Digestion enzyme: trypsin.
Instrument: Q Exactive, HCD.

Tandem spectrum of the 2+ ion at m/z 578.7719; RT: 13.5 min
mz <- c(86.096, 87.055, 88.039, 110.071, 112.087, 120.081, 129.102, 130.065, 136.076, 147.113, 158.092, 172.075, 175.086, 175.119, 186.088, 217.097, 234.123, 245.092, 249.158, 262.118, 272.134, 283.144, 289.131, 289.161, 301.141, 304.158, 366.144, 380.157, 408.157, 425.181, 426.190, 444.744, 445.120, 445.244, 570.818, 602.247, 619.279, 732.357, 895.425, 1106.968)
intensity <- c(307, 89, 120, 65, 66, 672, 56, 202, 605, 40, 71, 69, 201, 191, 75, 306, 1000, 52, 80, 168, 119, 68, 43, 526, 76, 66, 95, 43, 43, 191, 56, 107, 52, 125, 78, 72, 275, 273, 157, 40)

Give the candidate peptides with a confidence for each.
NFYINTDNR (confidence 0.99)

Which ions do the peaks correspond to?
175.119 y1
289.161 y2
619.279 y5
732.357 y6
895.425 y7
262.118 b2
425.181 b3
158.092 y1-NH3
272.134 y2-NH3
602.247 y5-NH3
301.141 y5-H2O++
245.092 b2-NH3
408.157 b3-NH3
87.055 a1
234.123 a2
86.096 imm(L/I)
88.039 imm(D)
112.087 imm(R-NH3)
120.081 imm(F)
136.076 imm(Y)

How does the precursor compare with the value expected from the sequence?
Against the calculated m/z of 578.7727, the error is -1.4 ppm.

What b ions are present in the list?
b2 and b3.